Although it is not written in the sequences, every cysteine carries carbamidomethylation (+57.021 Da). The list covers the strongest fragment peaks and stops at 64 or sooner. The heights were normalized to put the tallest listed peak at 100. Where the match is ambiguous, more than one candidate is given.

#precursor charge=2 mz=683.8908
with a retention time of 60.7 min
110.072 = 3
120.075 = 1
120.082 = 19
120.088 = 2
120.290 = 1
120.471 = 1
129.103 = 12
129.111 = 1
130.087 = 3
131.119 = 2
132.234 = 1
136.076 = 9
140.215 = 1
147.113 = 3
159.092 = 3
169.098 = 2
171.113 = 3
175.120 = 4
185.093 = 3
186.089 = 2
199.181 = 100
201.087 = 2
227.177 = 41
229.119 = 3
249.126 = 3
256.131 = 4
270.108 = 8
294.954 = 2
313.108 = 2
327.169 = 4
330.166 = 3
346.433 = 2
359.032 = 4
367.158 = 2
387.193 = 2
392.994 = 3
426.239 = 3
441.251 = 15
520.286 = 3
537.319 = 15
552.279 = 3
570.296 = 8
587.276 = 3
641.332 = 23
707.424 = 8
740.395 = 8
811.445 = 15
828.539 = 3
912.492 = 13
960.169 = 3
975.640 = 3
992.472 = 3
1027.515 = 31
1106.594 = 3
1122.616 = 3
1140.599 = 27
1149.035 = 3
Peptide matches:
#1 IILN(+0.98)TAVAEFFK 90%
Modifications: deamidation on N4
Calculated mass: 1365.7544 Da
Error: +9.2 ppm
Explained intensity: 72%
Bonds covered: 9 of 11
Protein: CCR4-NOT transcription complex subunit 10 (CNOT10, Q9H9A5)
Protein's organism: Homo sapiens
Measured neutral mass: 1365.767 Da
Order not shown by the fragments: none
Explained peaks: 147.113 [y1], 441.251 [y3], 570.296 [y4], 641.332 [y5], 740.395 [y6], 811.445 [y7], 912.492 [y8], 1027.515 [y9], 1140.599 [y10], 227.177 [b2], 129.103 [y1-18], 130.087 [y1-17], 552.279 [y4-18], 199.181 [a2], 171.113 [int. AV], 201.087 [int. AE], 229.119 [int. LN(+0.98)], 330.166 [int. LN(+0.98)T], 120.082 [imm F]

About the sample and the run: Sample origin: Homo sapiens. The enzyme used for digestion was trypsin. MS2 fragmentation method: HCD.